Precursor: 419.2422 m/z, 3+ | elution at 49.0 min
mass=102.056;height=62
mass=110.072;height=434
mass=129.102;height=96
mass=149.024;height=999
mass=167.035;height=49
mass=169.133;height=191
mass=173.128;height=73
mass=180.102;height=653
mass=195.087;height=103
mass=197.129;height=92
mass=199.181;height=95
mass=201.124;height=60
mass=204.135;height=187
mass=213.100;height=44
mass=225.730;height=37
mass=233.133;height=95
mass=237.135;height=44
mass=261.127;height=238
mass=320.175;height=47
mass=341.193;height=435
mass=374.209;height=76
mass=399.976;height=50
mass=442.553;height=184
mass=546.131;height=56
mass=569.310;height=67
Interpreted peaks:
204.135  y2
341.193  y3
569.310  y5
261.127  b2
374.209  b3
129.102  y1-H2O
197.129  b2-CH4SO
233.133  a2
102.056  Imm-E
110.072  Imm-H
Matches:
1) LM(ox)LLSLEVHGK - secure
Modifications: oxidation on M2
Theoretical neutral mass: 1254.7006 Da
Error: +3.3 ppm
Intensity explained: 40%
Backbone bonds with an ion: 5 of 10
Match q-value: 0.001
Observed mass: 1254.705 Da
Order taken from the database: L1-M2, L4-L6, E7-V8, G10-K11

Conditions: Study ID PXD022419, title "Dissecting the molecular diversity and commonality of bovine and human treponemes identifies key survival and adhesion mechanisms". The sample: material: cell pellet. For digestion, trypsin was used. Measured on Q Exactive.